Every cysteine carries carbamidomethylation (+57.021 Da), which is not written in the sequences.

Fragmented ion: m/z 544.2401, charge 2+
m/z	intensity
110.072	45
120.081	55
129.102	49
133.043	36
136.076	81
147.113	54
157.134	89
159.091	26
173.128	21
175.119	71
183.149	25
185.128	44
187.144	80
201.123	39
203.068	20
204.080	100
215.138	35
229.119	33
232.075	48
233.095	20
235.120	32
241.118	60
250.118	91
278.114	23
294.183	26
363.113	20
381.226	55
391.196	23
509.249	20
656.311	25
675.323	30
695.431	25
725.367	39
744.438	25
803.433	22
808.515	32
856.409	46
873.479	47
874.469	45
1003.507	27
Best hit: CAMCASLFK 0.99
Modifications: only the fixed ones; Chemical formula: C45H74N12O13S3; Error: -0.4 ppm; Bond coverage: 4 of 8; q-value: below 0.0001; Protein match: SPINK5 protein (SPINK5, A6QQG1); Observed mass: 1086.466 Da; Order not shown by the fragments: C1-A2, C4-L7
Fragment matches: y1 147.113, y2 294.183, y6 725.367, y7 856.409, b2 232.075, b3 363.113, y1-H2O 129.102, a1 133.043, a2 204.080, imm(F) 120.081

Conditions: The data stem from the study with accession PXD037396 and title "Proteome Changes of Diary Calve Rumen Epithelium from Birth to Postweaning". Sample from Bos taurus. The peptides come from proteins digested with trypsin. Run on Q Exactive HF, fragmented with HCD.